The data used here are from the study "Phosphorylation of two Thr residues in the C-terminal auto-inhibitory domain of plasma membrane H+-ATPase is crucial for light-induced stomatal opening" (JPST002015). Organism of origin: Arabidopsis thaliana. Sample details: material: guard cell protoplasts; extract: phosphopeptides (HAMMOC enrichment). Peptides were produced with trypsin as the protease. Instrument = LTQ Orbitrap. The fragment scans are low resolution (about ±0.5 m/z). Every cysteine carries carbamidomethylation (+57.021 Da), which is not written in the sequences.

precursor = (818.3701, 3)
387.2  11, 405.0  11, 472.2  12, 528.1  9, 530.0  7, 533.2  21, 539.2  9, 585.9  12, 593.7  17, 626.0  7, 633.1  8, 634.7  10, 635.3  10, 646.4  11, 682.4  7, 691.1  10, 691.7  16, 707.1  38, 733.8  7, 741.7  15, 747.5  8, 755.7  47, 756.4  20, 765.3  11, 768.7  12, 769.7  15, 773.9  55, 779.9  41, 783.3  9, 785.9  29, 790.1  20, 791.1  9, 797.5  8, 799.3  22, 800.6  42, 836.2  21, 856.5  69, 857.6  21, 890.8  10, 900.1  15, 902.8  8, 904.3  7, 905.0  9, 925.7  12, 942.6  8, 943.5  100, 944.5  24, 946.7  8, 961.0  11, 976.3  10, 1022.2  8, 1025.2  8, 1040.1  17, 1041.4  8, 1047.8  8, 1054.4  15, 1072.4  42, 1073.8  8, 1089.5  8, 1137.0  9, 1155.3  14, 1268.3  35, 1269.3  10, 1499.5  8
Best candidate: ETES[Phospho]QQAGEDLLESPLLQEEK, 70%; alternatively ET[Phospho]ESQQAGEDLLESPLLQEEK, 30%
These differ only in where the modification sits.
What each peak is for the first candidate: y3-H2O at 387.2, y3 at 405.0, y4 at 533.2, b11-H3PO4++ at 585.9, y10++ at 593.7, b11++ at 634.7, y5 at 646.4, b12-H2O++ at 682.4, b12++ at 691.7, b13-H3PO4++ or y12++ at 707.1, b13++ at 755.7, b6 at 783.3, precursor-H3PO4+++ at 785.9, b14++ or b15-H3PO4++ at 799.3, y14++ at 800.6, y15++ or b7-H2O at 836.2, y7 at 856.5, y7 isotope at 857.6, y16++ at 900.1, b16++ at 904.3, y8 at 943.5, y8 isotope at 944.5, b17++ at 961.0, b18-H3PO4++ at 976.3, b9-H2O at 1022.2, b18++ at 1025.2, b9 at 1040.1, y18++ at 1047.8, y9-H2O at 1054.4, y9 at 1072.4, b19++ at 1089.5, b10 at 1155.3, b11 at 1268.3, b11 isotope at 1269.3, b14-H3PO4 at 1499.5